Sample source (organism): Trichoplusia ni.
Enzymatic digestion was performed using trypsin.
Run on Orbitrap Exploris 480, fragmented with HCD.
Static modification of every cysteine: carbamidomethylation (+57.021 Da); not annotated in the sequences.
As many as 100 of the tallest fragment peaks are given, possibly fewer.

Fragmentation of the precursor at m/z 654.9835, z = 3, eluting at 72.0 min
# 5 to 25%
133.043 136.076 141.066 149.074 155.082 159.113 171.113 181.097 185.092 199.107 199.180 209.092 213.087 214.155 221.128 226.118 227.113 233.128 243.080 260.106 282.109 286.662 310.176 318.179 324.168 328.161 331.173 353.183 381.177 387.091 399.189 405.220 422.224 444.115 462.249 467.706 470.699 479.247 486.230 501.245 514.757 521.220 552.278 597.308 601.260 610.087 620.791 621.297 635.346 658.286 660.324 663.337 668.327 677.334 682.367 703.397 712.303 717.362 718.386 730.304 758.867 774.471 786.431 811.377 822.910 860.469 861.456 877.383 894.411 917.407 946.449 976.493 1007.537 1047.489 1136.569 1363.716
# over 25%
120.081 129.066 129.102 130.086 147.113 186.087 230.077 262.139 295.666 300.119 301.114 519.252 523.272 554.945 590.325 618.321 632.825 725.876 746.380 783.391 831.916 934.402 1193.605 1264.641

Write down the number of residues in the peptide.
Number of residues: 19.

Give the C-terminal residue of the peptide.
K = lysine.

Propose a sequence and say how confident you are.
1. AGGDPDSVAGEFGRHSLYK (99%)

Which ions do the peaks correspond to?
| m/z | ion |
|---|---|
| 147.113 | y(1) |
| 310.176 | y(2) |
| 860.469 | y(7) |
| 1007.537 | y(8) |
| 1193.605 | y(10) |
| 597.308 | y(10)++ |
| 1264.641 | y(11) |
| 632.825 | y(11)++ |
| 1363.716 | y(12) |
| 725.876 | y(13)++ |
| 783.391 | y(14)++ |
| 831.916 | y(15)++ |
| 946.449 | y(18)++ |
| 129.066 | b(2) |
| 186.087 | b(3) |
| 301.114 | b(4) |
| 129.102 | y(1)-H2O |
| 130.086 | y(1)-NH3 |
| 786.431 | y(6)-NH3 |
| 422.224 | y(7)-NH3++ |
| 717.362 | y(13)-NH3++ |
| 822.910 | y(15)-H2O++ |
| 230.077 | int(GGD) |
| 282.109 | int(PDS-H2O) |
| 300.119 | int(PDS) |
| 399.189 | int(PDSV) |
| 501.245 | int(HSLY) |
| 120.081 | immonium F |
| 136.076 | immonium Y |